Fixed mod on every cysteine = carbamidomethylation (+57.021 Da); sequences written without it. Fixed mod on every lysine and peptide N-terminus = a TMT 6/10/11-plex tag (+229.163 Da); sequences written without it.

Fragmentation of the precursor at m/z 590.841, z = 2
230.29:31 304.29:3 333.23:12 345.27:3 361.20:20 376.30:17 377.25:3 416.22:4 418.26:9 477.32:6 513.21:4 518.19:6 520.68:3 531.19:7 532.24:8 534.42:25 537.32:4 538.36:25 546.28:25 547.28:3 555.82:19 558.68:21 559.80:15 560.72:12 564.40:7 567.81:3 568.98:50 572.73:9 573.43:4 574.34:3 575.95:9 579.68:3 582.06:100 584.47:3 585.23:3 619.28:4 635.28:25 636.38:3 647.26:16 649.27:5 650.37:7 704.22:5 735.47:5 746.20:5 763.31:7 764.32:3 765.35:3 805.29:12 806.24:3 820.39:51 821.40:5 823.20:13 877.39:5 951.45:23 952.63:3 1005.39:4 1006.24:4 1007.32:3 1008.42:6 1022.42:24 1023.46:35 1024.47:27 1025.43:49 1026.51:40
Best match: MGQTGTK
Match probability: 99%
Modifications: only the fixed ones
From protein: Cell division cycle protein 27 homolog (Cdc27, A2A6Q5)
Residues: 324-330
Neutral mass: 1179.667 Da
Peak annotations: 376.30 [y1], 477.32 [y2], 534.42 [y3], 635.28 [y4], 763.31 [y5], 820.39 [y6], 361.20 [b1], 418.26 [b2], 546.28 [b3], 647.26 [b4], 704.22 [b5], 805.29 [b6], 333.23 [a1], 518.19 [a3], 619.28 [a4], 582.06 [precursor-18^2], 377.25 [y1 M+1], 547.28 [b3 M+1], 636.38 [y4 M+1], 764.32 [y5 M+1], 806.24 [b6 M+1], 821.40 [y6 M+1]

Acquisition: Sample origin: Mus musculus. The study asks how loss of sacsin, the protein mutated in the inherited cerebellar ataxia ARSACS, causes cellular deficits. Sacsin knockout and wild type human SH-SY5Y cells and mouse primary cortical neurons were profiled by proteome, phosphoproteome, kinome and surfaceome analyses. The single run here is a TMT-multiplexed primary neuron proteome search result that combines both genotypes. The digest was prepared with trypsin. Which fragmentation method? CID. Fragments were measured at unit resolution, so match them within 0.5 m/z.